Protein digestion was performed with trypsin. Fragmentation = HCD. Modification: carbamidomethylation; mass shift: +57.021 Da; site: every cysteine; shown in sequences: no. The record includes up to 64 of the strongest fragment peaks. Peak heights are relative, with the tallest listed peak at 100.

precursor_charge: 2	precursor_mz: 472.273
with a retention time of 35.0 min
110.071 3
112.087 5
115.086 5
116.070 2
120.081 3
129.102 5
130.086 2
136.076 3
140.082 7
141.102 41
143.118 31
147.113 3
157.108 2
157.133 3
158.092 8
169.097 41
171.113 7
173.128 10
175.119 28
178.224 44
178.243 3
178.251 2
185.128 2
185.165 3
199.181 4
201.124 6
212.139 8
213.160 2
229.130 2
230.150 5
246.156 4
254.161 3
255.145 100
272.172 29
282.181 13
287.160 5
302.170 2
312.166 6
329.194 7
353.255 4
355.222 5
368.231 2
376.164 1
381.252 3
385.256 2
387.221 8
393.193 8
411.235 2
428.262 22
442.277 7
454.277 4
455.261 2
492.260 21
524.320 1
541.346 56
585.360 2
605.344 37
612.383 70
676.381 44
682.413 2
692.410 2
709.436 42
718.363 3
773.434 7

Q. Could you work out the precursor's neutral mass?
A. From (m/z − 1.00728) × 2 we get 942.531 Da.

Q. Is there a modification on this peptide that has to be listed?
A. Yes, as follows: oxidation on M7.

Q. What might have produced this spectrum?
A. AVPALVM(ox)AR [99%]

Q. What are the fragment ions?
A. 112.087 -> Imm-R-NH3, 143.118 -> a2+, 157.108 -> y1-H2O+, 158.092 -> y1-NH3+, 171.113 -> b2+, 175.119 -> y1+, 229.130 -> y2-NH3+, 246.156 -> y2+, 282.181 -> int. PAL, 329.194 -> y3-CH4SO+, 355.222 -> y7-CH4SO++, 376.164 -> y3-NH3+, 381.252 -> int. VPAL, 387.221 -> y7++, 393.193 -> y3+, 428.262 -> y4-CH4SO+, 492.260 -> y4+, 541.346 -> y5-CH4SO+, 605.344 -> y5+, 612.383 -> y6-CH4SO+, 676.381 -> y6+, 709.436 -> y7-CH4SO+, 773.434 -> y7+